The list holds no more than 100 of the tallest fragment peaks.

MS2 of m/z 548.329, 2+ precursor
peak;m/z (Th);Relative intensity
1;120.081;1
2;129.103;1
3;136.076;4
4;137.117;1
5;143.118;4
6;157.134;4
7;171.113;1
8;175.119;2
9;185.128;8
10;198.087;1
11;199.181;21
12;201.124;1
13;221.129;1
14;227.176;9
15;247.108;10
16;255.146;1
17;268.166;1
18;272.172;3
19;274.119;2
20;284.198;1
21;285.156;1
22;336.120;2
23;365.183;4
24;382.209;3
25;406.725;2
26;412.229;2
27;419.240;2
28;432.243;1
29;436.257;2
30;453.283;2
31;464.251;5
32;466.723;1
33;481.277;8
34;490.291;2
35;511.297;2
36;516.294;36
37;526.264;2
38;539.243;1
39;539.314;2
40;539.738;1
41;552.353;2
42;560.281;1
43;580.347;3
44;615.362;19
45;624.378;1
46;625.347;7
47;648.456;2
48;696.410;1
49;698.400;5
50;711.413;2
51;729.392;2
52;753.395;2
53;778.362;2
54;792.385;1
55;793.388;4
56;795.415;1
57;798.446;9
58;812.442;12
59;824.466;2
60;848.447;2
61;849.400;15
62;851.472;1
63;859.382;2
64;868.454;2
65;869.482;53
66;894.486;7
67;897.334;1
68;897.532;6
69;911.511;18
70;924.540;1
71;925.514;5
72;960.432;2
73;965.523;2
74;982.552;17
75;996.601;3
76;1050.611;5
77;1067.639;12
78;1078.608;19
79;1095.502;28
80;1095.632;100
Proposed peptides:
#1 LIASSLVAGEK(+8.01) (confidence 99%)
Theoretical neutral mass: 1094.6427 Da; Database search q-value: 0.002; Protein match: GTPase-activating protein and VPS9 domain-containing protein 1 (GAPVD1, Q14C86); Organism: Homo sapiens; Neutral mass: 1094.643 Da
Peak annotations: 869.482 -> y9, 199.181 -> a2, 798.446 -> y8, 227.176 -> b2, 711.413 -> y7, 412.229 -> y4, 511.297 -> y5, 137.117 -> y1-H2O, 624.378 -> y6, 851.472 -> y9-H2O, 284.198 -> internal-LVA

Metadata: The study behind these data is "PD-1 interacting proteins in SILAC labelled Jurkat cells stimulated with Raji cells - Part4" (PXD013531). Organism(s): Homo sapiens. Conditions of this sample: strain: Jurkat T cells with heavy-labelled Raji B cells; material: PD-1-OST affinity-purified complexes from cell lysate; extract: Strep-Tactin affinity purification. Digestion: trypsin. Mass spectrometer used: Orbitrap Fusion Lumos. Multiply charged fragments may be listed at their singly charged m/z, since the data were charge-deconvoluted.